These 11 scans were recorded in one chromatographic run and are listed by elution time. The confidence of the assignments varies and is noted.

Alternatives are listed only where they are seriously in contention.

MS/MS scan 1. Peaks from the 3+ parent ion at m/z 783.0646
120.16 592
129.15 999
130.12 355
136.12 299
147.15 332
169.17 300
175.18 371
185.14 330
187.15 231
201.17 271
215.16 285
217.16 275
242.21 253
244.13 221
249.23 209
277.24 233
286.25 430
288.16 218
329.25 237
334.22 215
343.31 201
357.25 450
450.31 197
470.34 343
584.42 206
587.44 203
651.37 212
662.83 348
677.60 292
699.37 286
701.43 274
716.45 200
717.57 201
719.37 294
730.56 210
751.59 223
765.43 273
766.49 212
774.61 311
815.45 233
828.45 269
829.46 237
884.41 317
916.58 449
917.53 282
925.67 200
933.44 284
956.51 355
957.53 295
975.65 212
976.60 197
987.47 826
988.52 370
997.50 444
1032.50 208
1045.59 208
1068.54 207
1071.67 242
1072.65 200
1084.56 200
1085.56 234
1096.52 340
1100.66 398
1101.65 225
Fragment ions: 129.15 is y1-H2O, 147.15 is y1, 201.17 is y2-NH3, 217.16 is b2, 288.16 is b3, 329.25 is y3-NH3, 587.44 is y5, 701.43 is y6, 716.45 is b13^2, 815.45 is y7, 916.58 is y8, 917.53 is y8 iso1, 987.47 is b9, 988.52 is b9 iso1, 1045.59 is y9, 1100.66 is b10, 1101.65 is b10 iso1
Peptide: SEAVDRVTELTTQ(+0.98)TNNLQQAK
Conf.: likely, 70%
Competing matches: SEAVDRVTELTTQTNNLQQAK with an M+1 precursor [unlikely, 20%]
A deamidated peptide is hard to tell from a heavier isotope of the unmodified one.

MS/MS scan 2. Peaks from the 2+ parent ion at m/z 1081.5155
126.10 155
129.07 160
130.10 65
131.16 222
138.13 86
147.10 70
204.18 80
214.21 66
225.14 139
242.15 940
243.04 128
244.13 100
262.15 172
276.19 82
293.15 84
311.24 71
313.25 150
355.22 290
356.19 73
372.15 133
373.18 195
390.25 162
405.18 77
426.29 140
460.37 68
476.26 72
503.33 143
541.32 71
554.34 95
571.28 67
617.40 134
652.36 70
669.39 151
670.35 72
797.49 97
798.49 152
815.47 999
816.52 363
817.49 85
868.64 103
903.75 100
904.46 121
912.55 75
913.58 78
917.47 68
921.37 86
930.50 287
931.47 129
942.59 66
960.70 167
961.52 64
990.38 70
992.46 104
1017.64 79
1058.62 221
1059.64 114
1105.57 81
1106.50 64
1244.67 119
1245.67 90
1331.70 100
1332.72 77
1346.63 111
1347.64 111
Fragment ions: 129.07 is y1-H2O, 147.10 is y1, 214.21 is a2, 225.14 is b2-NH3, 242.15 is b2, 262.15 is y2, 355.22 is b3, 356.19 is b3 iso1, 372.15 is y3-H2O, 373.18 is y3-NH3, 390.25 is y3, 426.29 is b4, 503.33 is y4, 617.40 is y5, 797.49 is y7-H2O, 798.49 is y7-NH3, 815.47 is y7, 816.52 is y7 iso1, 868.64 is y14^2, 912.55 is y8-H2O, 913.58 is y8-NH3, 917.47 is b8, 930.50 is y8, 931.47 is y8 iso1, 960.70 is y16^2, 1058.62 is y9, 1059.64 is y9 iso1, 1244.67 is y10, 1245.67 is y10 iso1, 1331.70 is y11, 1332.72 is y11 iso1, 1346.63 is b11, 1347.64 is b11 iso1
Peptide: LQIAC(+57.02)DESWKDPTNLQDK with an M+1 precursor
Conf.: confident, 99%
Competing matches: none close
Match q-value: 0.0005
From protein: Spectrin alpha chain (A0A913XIN2)
Order taken from the database: L1-Q2, C5-E7, P12-T13

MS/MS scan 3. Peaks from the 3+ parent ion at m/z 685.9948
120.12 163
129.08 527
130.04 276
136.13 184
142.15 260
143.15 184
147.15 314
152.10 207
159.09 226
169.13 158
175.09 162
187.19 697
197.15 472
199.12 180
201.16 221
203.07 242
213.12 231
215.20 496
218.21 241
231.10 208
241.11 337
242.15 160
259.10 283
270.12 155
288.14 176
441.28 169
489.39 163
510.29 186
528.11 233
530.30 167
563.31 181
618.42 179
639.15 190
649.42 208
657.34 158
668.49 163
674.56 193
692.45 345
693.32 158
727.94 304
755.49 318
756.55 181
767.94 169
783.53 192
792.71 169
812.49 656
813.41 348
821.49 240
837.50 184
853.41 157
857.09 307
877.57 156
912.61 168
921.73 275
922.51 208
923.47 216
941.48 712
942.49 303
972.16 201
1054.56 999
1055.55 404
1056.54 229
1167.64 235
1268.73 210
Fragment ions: 129.08 is y1-H2O, 147.15 is y1, 187.19 is a2, 197.15 is b2-H2O, 201.16 is y2-NH3, 215.20 is b2, 218.21 is y2, 489.39 is y4, 528.11 is y9^2, 618.42 is y5, 692.45 is y12^2, 727.94 is y13^2, 755.49 is y6, 756.55 is y6 iso1, 783.53 is y14-H2O^2, 792.71 is y14^2, 812.49 is y7, 813.41 is y7 iso1, 857.09 is y15^2, 912.61 is y16-H2O^2, 921.73 is y16^2, 923.47 is y8-H2O, 941.48 is y8, 942.49 is y8 iso1, 972.16 is y17^2, 1054.56 is y9, 1055.55 is y9 iso1, 1167.64 is y10, 1268.73 is y11
Peptide: LTEEEADTILEGHED(+57.02)VAK
Conf.: possible, 50%
Competing matches: LTEEEADTILEGHE(+57.02)DVAK [unlikely, 15%]; LTEEEADTILEGH(+57.02)EDVAK [unlikely, 10%]; something unlisted [unlikely, 25%]
The peaks do not settle the modification site.

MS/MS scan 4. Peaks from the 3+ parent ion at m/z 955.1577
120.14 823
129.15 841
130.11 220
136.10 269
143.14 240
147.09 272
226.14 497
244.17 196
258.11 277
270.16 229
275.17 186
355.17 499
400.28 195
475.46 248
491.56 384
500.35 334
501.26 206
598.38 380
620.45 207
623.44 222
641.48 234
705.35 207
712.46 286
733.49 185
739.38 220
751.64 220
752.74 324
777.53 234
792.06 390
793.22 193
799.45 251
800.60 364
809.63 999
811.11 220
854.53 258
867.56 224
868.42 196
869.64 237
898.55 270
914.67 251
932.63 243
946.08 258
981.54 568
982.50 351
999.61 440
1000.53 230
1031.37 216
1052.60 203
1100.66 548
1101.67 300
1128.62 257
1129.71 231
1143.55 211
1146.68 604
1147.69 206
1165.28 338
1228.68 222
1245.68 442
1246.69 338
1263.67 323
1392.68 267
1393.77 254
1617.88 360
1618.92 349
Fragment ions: 120.14 is imm. F, 129.15 is y1-H2O, 136.10 is imm. Y, 147.09 is y1, 226.14 is b2-NH3, 275.17 is y2, 400.28 is b8^2, 475.46 is y4, 500.35 is b10^2, 623.44 is b12^2, 712.46 is b7, 733.49 is y6-H2O, 751.64 is y6, 799.45 is b8, 800.60 is b15^2, 809.63 is y13^2, 898.55 is b9, 914.67 is y7, 932.63 is y15^2, 981.54 is b10-H2O, 982.50 is b10-H2O iso1, 999.61 is b10, 1000.53 is b10 iso1, 1100.66 is y9, 1101.67 is y9 iso1, 1128.62 is b11-H2O, 1129.71 is b11-H2O iso1, 1146.68 is b11, 1147.69 is b11 iso1, 1228.68 is b12-NH3, 1263.67 is y10, 1392.68 is y11, 1393.77 is y11 iso1, 1617.88 is y13, 1618.92 is y13 iso1
Peptide: KNPDGTVSVTFVPQEYGEYYLTVKK with an M+1 precursor
Conf.: confident, 99%
Competing matches: none close
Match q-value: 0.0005
From protein: Calponin-homology (CH) domain-containing protein (A0A913WYH0)
Order taken from the database: K1-V7, P13-Q14, G17-E18, Y20-L21, T22-V23

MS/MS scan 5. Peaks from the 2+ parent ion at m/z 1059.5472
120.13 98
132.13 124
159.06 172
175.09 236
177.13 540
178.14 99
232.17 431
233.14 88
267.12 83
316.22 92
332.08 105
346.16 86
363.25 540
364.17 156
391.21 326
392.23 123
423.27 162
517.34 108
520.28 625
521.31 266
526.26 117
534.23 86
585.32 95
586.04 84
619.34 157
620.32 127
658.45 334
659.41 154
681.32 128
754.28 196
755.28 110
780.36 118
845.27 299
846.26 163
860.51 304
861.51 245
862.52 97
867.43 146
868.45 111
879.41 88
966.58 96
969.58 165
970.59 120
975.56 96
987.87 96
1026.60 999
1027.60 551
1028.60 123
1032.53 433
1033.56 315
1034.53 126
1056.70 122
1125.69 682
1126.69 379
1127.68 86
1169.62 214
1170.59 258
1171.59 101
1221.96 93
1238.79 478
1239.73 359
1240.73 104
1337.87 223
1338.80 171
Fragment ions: 175.09 is y1, 332.08 is b3-H2O, 517.34 is y5, 681.32 is b6, 780.36 is b7, 879.41 is b8, 969.58 is y11, 970.59 is y11 iso1, 1026.60 is y12, 1027.60 is y12 iso1, 1125.69 is y13, 1126.69 is y13 iso1, 1238.79 is y14, 1239.73 is y14 iso1, 1337.87 is y15, 1338.80 is y15 iso1
Peptide: FSDESDVVIVGGGPAGLSAAIR with an M+1 precursor
Conf.: probable, 90%
Competing matches: none close
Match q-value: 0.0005
From protein: Electron transfer flavoprotein-ubiquinone oxidoreductase (A0A913Y5A3)
Order taken from the database: F1-D6, G12-L17, S18-I21

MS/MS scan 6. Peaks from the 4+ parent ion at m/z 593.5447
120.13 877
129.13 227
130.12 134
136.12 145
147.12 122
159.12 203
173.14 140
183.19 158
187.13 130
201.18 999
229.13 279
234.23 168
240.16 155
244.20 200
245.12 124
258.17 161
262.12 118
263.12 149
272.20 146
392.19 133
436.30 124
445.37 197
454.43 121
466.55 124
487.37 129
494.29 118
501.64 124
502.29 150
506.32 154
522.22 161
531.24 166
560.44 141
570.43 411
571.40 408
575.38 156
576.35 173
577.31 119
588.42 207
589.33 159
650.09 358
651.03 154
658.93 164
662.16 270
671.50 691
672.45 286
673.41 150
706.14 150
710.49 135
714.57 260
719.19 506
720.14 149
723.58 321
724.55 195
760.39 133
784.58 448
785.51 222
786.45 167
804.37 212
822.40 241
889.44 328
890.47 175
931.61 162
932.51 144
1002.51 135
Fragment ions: 120.13 is imm. F, 129.13 is y1-H2O, 147.12 is y1, 244.20 is y2, 263.12 is b2, 466.55 is y8^2, 506.32 is b4, 570.43 is y5, 588.42 is y10^2, 662.16 is y11^2, 671.50 is y6, 672.45 is y6 iso1, 719.19 is y12^2, 784.58 is y7, 785.51 is y7 iso1, 804.37 is b8-H2O, 822.40 is b8, 931.61 is y8
Peptide: FDKDN(+0.98)GGSLNFDEFLTGLRPK
Conf.: likely, 80%
Competing matches: something unlisted [unlikely, 20%]

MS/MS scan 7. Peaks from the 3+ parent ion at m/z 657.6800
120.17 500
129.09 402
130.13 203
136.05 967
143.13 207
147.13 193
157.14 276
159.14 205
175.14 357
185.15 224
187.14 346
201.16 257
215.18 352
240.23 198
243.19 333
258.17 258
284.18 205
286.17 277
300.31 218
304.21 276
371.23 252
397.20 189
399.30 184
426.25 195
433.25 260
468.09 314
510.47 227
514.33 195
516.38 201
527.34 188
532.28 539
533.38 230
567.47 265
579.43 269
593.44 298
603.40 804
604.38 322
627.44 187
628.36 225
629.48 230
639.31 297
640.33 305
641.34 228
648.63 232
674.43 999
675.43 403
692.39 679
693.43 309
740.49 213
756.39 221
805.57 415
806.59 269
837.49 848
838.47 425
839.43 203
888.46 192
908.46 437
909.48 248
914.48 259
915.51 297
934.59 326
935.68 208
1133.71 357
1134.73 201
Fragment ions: 136.05 is imm. Y, 157.14 is y1-H2O, 175.14 is y1, 304.21 is y2, 397.20 is b4, 433.25 is y3, 468.09 is b9^2, 514.33 is y4-H2O, 532.28 is y4, 533.38 is y4 iso1, 567.47 is b11^2, 593.44 is b6, 603.40 is y5, 604.38 is y5 iso1, 674.43 is y6, 675.43 is y6 iso1, 692.39 is b7, 693.43 is b7 iso1, 805.57 is b8, 806.59 is b8 iso1, 837.49 is y7, 838.47 is y7 iso1, 908.46 is y8, 909.48 is y8 iso1, 934.59 is b9, 935.68 is b9 iso1, 1133.71 is b11, 1134.73 is b11 iso1
Peptide: LPEGPVVLEQAYAAVEER with an M+1 precursor
Conf.: confident, 99%
Competing matches: none close
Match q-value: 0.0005
Order taken from the database: L1-G4, P5-V6

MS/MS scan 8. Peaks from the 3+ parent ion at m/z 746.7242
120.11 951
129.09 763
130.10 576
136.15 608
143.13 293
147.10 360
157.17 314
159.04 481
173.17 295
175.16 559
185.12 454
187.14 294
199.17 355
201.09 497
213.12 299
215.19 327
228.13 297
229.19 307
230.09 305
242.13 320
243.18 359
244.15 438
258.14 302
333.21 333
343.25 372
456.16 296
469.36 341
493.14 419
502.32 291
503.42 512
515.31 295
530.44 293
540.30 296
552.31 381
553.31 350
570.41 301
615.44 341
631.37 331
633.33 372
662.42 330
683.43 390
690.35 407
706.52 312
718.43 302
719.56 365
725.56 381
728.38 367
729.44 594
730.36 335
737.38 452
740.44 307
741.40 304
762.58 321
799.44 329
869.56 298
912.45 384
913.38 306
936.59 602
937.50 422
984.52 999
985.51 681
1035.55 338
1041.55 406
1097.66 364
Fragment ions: 120.11 is imm. F, 129.09 is y1-H2O, 147.10 is y1, 185.12 is a2 or b3^2, 213.12 is b2, 244.15 is y2, 540.30 is b9-H2O^2, 552.31 is y5, 633.33 is y6-H2O, 869.56 is b7, 912.45 is y8, 984.52 is b8, 985.51 is b8 iso1, 1041.55 is y9, 1097.66 is b9
Peptide: VLREELEDIVENFVHNGPK with an M+1 precursor
Conf.: confident, 99%
Competing matches: none close
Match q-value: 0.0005
From protein: Class II aldolase/adducin N-terminal domain-containing protein (A0A913WXE9)
Order taken from the database: V1-L2, R3-E7, N12-V14, H15-G17

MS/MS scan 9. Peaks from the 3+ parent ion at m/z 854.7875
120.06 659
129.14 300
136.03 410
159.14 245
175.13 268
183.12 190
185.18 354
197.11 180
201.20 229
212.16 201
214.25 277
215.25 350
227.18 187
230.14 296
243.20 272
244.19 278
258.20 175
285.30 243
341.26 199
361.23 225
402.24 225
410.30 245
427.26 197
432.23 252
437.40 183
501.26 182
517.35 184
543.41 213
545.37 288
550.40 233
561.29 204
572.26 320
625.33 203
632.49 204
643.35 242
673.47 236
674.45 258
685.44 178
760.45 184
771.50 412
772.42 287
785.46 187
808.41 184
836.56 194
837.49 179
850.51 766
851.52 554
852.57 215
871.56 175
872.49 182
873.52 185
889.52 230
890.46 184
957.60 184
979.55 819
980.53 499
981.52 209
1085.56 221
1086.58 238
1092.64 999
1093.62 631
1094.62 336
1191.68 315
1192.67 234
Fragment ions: 120.06 is imm. F, 136.03 is imm. Y, 175.13 is y1, 214.25 is b3, 361.23 is b4, 432.23 is b5, 437.40 is y3, 517.35 is a6, 545.37 is b6, 550.40 is y4, 673.47 is b7, 685.44 is b14^2, 760.45 is b8, 836.56 is y15^2, 850.51 is y7, 871.56 is b9-H2O, 872.49 is b9-NH3, 889.52 is b9, 979.55 is y8, 980.53 is y8 iso1, 1085.56 is b11, 1092.64 is y9, 1093.62 is y9 iso1, 1191.68 is y10, 1192.67 is y10 iso1
Peptide: AAAFALQSEPVVNAVIEGNEIVYR with an M+2 precursor
Conf.: confident, 99%
Competing matches: none close
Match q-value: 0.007
From protein: Dihydrolipoyllysine-residue succinyltransferase component of 2-oxoglutarate dehydrogenase complex, mitochondrial (A0A913YGT5)
Order taken from the database: P10-V11, V12-A14, G18-E20, V22-Y23

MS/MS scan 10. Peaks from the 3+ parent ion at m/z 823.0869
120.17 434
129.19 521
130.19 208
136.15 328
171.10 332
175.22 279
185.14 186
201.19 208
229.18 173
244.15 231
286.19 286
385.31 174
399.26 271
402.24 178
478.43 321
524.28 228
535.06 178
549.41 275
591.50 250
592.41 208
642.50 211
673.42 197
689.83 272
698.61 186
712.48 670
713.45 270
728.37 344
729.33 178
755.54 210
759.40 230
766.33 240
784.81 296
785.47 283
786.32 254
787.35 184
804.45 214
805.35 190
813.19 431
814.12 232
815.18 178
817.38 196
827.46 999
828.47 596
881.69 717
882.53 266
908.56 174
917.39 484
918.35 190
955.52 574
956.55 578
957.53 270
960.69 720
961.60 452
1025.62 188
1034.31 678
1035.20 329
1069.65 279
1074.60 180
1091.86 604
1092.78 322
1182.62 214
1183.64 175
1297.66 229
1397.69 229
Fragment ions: 120.17 is imm. F, 136.15 is imm. Y, 171.10 is b2, 175.22 is y1, 286.19 is y2-NH3, 385.31 is y3-NH3, 399.26 is b4, 402.24 is y3, 478.43 is y7^2, 549.41 is y4, 642.50 is b12^2, 712.48 is y5, 713.45 is y5 iso1, 728.37 is y18^3, 755.54 is y12^2, 813.19 is y13^2, 827.46 is y6, 828.47 is y6 iso1, 881.69 is y14^2, 917.39 is y15^2, 955.52 is y7, 956.55 is b9, 957.53 is b9 iso1, 960.69 is y16^2, 1034.31 is y17^2, 1069.65 is b10, 1091.86 is y18^2, 1182.62 is y9, 1183.64 is y9 iso1, 1297.66 is y10, 1397.69 is b13
Peptide: LGLDFSAHDIVDNLKDYFVQR with an M+2 precursor
Conf.: confident, 99%
Competing matches: none close
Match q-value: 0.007
From protein: beta-N-acetylhexosaminidase (A0A913Y0Z2)
Order taken from the database: L1-G2, V19-Q20

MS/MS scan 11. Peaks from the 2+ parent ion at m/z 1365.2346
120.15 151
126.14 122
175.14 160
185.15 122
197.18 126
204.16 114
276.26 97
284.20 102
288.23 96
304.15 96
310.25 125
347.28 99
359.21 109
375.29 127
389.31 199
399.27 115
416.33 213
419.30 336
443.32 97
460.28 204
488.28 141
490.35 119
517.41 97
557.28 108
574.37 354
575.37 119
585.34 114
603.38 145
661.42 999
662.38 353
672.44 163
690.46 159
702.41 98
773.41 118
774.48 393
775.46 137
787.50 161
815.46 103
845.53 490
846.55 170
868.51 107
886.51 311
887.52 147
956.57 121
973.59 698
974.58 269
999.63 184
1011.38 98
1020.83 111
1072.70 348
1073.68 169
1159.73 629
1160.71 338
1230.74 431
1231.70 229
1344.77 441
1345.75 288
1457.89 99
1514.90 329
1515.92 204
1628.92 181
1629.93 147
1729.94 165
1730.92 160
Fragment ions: 120.15 is imm. F, 175.14 is y1, 185.15 is b2, 288.23 is y2, 304.15 is a3, 359.21 is y3, 389.31 is b4, 399.27 is y4-NH3, 416.33 is y4, 460.28 is a5, 488.28 is b5, 517.41 is y5, 557.28 is y6-NH3, 574.37 is y6, 585.34 is b6-H2O, 603.38 is b6, 661.42 is y7, 662.38 is y7 iso1, 672.44 is b7-H2O, 690.46 is b7, 774.48 is y8, 775.46 is y8 iso1, 787.50 is b8, 845.53 is y9, 846.55 is y9 iso1, 868.51 is b9-H2O, 886.51 is b9, 887.52 is b9 iso1, 956.57 is y10-NH3, 973.59 is y10, 974.58 is y10 iso1, 999.63 is b10, 1072.70 is y11, 1073.68 is y11 iso1, 1159.73 is y12, 1160.71 is y12 iso1, 1230.74 is y13, 1231.70 is y13 iso1, 1344.77 is y14, 1345.75 is y14 iso1, 1457.89 is y15, 1514.90 is y16, 1515.92 is y16 iso1, 1628.92 is y17, 1629.93 is y17 iso1, 1729.94 is y18, 1730.92 is y18 iso1
Peptide: LAFGVDSPVITNGLNASVQAISGTGALR with an M+1 precursor
Conf.: probable, 95%
Competing matches: none close
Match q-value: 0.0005
From protein: Aspartate aminotransferase, mitochondrial (A0A913X1C6)
Order taken from the database: L1-A2, F3-G4

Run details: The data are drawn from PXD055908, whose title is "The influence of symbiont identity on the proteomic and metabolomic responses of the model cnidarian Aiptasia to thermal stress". This one is from Exaiptasia diaphana. Experimental condition: material: host tissue fraction (symbionts removed). Protein cleavage by trypsin. These are HCD spectra acquired on Orbitrap Fusion Lumos. MS2 resolution: low (0.5 m/z tolerance).